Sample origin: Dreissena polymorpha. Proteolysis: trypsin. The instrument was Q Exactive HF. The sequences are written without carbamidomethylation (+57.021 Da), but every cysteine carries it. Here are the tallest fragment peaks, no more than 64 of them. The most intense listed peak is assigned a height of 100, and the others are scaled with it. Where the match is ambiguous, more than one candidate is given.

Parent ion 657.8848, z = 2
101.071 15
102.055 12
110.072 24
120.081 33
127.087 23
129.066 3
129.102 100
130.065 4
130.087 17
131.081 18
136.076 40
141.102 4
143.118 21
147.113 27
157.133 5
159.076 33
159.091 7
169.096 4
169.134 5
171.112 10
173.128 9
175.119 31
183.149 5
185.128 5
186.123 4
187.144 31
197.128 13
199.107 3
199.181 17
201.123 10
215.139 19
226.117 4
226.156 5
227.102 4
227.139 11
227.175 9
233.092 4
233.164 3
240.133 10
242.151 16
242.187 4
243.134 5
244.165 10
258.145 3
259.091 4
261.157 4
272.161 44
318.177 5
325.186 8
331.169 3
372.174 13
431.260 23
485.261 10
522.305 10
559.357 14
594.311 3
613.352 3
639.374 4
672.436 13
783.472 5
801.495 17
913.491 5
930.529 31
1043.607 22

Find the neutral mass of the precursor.
Subtract 1.00728 from the m/z and multiply the result by 2: 1313.755 Da.

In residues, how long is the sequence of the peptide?
It contains 12 residues.

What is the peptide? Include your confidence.
SALLEEIKLGNK 99%

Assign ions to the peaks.
147.113 → y1
261.157 → y2
318.177 → y3
431.260 → y4
559.357 → y5
672.436 → y6
930.529 → y8
1043.607 → y9
522.305 → y9^2
159.076 → b2
272.161 → b3
129.102 → y1-H2O
130.087 → y1-NH3
783.472 → y7-H2O
913.491 → y8-NH3
131.081 → a2
244.165 → a3
372.174 → LEE internal
485.261 → LLEE internal
102.055 → imm(E)

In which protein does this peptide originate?
Wiskott-Aldrich syndrome protein family member (DPMN_050697, A0A9D4HNB3), residues 503 to 514.

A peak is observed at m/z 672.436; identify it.
You are looking at y6 at m/z 672.436, which corresponds to the last 6 residues (IKLGNK), charge 1+.

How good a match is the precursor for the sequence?
The computed m/z is 657.8850; the error is therefore -0.3 ppm.

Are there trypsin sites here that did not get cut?
The count is 1, after K8.